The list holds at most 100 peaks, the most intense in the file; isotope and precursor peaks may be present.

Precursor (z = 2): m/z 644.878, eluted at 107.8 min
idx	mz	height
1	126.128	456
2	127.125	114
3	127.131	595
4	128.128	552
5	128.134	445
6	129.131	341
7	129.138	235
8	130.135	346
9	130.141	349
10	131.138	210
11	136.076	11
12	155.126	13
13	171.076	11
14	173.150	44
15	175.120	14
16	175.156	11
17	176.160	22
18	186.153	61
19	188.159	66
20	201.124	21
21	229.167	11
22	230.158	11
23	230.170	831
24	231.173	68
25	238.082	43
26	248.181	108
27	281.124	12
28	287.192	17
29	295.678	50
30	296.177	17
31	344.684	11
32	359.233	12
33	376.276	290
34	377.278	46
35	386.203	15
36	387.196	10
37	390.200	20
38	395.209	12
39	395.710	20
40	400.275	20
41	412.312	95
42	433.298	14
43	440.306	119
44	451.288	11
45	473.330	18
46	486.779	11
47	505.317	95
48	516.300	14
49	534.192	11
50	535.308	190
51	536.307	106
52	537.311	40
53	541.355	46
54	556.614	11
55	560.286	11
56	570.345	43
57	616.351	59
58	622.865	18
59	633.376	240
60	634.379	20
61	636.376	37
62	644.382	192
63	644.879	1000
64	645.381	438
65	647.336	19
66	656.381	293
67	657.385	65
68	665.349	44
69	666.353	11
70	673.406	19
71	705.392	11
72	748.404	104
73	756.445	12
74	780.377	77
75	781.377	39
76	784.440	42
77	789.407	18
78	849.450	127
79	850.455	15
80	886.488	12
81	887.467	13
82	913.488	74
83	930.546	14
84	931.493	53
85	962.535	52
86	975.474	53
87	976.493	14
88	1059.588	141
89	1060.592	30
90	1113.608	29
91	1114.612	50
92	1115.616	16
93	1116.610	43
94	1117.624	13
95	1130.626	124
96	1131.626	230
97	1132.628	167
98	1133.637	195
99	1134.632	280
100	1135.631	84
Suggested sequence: [TMT6plex]-PLTDQEK[TMT6plex] (99%)
Mods: a TMT 6/10/11-plex tag on the N-terminus and a TMT 6/10/11-plex tag on K7; Molecular formula: C51[13C]8H99N11[15N]2O18; Backbone bonds with an ion: 6 of 6; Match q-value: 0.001; Source protein: Glycogen phosphorylase, liver form (PYGL, P06737); Order not fixed by the main ion series: none
Marked peaks: 376.276 (y1), 505.317 (y2), 633.376 (y3), 748.404 (y4), 849.450 (y5), 962.535 (y6), 440.306 (b2), 541.355 (b3), 656.381 (b4), 784.440 (b5), 913.488 (b6), 616.351 (y3-17), 412.312 (a2), 756.445 (a5), 644.879 (precursor^2+), 230.170 (tag ion), 126.128 (reporter), 127.125 (reporter), 127.131 (reporter), 128.128 (reporter), 128.134 (reporter), 129.131 (reporter), 129.138 (reporter), 130.135 (reporter), 130.141 (reporter), 131.138 (reporter), 231.173 (tag ion M+1), 377.278 (y1 M+1), 634.379 (y3 M+1), 645.381 (precursor^2+ M+1), 657.385 (b4 M+1), 850.455 (y5 M+1)

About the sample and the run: The origin of the sample is Homo sapiens. Sample details: material: lung tissue; clinical group: never-smoker lung adenocarcinoma without EGFR or ALK alteration; extract: tryptic peptides, high-pH reversed-phase fraction, global proteome; fraction: 13. Enzymatic digestion was performed using trypsin. For these measurements the instrument was Q Exactive and fragmentation was done by HCD.